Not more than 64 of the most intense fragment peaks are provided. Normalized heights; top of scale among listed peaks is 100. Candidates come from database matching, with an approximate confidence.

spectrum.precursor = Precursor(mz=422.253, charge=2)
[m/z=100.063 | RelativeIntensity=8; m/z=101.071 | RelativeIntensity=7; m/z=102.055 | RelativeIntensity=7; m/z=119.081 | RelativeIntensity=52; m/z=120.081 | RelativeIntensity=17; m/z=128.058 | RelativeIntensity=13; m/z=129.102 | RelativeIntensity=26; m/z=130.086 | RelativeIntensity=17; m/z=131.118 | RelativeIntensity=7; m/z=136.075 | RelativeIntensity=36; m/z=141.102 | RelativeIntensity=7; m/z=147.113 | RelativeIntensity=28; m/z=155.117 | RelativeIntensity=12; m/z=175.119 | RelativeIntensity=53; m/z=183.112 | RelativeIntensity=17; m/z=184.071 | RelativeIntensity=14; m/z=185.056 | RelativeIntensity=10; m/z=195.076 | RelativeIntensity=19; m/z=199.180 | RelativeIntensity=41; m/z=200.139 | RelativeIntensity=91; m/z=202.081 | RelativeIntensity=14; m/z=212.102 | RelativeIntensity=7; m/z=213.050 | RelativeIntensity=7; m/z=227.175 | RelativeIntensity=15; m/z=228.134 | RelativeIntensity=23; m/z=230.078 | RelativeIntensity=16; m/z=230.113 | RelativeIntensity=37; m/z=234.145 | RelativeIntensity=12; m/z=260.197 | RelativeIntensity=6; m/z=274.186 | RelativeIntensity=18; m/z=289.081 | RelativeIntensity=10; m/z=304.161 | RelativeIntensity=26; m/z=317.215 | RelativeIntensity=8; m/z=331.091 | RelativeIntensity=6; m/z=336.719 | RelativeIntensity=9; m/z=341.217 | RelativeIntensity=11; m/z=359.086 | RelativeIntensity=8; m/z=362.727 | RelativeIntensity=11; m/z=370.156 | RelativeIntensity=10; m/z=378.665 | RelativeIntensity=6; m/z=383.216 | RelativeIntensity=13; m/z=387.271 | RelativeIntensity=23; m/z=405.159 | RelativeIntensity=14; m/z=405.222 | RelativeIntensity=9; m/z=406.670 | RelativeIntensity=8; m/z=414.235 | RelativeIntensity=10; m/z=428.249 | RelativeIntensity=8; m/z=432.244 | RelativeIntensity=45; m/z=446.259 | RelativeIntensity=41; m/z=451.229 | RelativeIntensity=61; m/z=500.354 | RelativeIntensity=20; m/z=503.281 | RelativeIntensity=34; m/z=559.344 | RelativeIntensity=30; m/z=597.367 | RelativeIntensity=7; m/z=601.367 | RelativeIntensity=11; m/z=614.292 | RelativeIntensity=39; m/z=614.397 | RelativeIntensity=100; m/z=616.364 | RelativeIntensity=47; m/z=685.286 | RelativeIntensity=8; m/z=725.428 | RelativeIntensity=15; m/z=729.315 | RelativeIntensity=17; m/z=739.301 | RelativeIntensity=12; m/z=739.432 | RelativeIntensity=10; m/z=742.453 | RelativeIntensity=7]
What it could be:
- TQNLIVR, 90%
Modified residues: none | Chemical formula: C36H66N12O11 | Calculated monoisotopic mass: 842.4974 Da | Bond coverage: 6 of 6 | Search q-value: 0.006 | Protein match: PCI domain-containing protein (AXG93_4170s1120, A0A176VMY3) | Species: Marchantia polymorpha
Peak annotations: 614.397 [y5], 175.119 [y1], 230.113 [b2], 387.271 [y3], 500.354 [y4], 274.186 [y2], 725.428 [y6-NH3], 341.217 [internal-NLI], 597.367 [y5-NH3], 742.453 [y6], 101.071 [imm(Q)], 212.102 [b2-H2O]

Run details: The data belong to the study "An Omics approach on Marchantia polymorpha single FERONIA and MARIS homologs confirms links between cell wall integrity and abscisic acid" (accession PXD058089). Derived from Marchantia polymorpha. Thalli with rhizoids ground, urea/DTT extraction, chloroform-methanol precipitation, trypsin digest; pooled library SCX StageTip fractionation; EASY-nLC 1200 C18 nanoLC, Q Exactive Plus, data-dependent Top15 HCD. Sample conditions: run type: fraction series; material: thallus with rhizoids; pooled conditions: Tak-1, Tak-2, Mpfer-1, Mpmri-1; extract: strong cation exchange fractionation; fraction: SCX fraction 6. Protease: trypsin. Recorded with HCD fragmentation (instrument: Q Exactive Plus).